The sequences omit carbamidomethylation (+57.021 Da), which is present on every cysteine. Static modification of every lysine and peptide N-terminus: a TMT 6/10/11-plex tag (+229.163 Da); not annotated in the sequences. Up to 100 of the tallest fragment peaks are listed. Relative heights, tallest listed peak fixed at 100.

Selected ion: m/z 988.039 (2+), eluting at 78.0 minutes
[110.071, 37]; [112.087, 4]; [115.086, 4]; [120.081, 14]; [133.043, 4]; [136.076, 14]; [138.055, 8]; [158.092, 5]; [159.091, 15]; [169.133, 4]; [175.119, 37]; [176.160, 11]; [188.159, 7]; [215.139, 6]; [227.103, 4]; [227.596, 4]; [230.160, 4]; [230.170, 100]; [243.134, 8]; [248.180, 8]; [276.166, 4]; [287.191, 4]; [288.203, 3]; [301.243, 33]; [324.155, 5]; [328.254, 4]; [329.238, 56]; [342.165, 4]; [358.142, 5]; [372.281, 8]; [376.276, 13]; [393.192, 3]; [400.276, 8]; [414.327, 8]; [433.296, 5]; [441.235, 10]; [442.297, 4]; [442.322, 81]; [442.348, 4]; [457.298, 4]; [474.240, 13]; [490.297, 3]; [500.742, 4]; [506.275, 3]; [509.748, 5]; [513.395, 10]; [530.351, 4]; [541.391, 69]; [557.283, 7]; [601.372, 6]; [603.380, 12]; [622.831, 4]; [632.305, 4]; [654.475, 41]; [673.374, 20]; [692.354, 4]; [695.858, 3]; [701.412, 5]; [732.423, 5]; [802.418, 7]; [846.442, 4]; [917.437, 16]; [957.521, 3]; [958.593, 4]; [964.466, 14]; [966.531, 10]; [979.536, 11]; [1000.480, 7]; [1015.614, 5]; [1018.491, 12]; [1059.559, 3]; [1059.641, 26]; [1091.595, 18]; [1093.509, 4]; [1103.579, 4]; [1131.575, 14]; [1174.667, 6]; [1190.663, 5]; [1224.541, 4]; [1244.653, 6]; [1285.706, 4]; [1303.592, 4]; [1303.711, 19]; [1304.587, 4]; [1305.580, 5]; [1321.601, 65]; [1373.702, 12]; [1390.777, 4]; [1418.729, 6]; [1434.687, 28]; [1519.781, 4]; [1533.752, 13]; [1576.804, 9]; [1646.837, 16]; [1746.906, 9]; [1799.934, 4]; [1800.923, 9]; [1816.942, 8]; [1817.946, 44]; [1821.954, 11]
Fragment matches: 175.119 -> y1, 393.192 -> y3, 506.275 -> y4, 692.354 -> y5, 964.466 -> y8, 1093.509 -> y9, 1224.541 -> y10, 1321.601 -> y11, 1434.687 -> y12, 1533.752 -> y13, 1646.837 -> y14, 329.238 -> b1, 442.322 -> b2, 541.391 -> b3, 654.475 -> b4, 158.092 -> y1-NH3, 1303.592 -> y11-H2O, 301.243 -> a1, 414.327 -> a2, 513.395 -> a3, 358.142 -> PME internal, 112.087 -> immonium R-NH3, 159.091 -> immonium W, 230.170 -> tag ion, 1304.587 -> y11-H2O isotope, 1305.580 -> y11-H2O 2nd isotope
Peptide call: VLVLPMEGSQWLSMR
Match confidence: high, 99%
Other candidates: nothing close
PTMs: only the fixed ones | Chemical formula: C86[13C]4H148N21[15N]O23S2 | Share of listed intensity explained: 51% | Bond coverage: 11 of 14 | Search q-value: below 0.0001 | Source protein: UDP-glucuronosyltransferase 1-2 (Ugt1a2, P70691) | Organism: Mus musculus

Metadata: Taxon: Mus musculus. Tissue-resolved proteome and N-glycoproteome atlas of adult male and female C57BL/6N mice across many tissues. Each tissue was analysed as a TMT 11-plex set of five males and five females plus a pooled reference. Sample details: strain: C57BL/6N; sex: male and female mixed in TMT set. Peptides were generated by digestion with trypsin. Data were collected with HCD fragmentation on Orbitrap Exploris 240.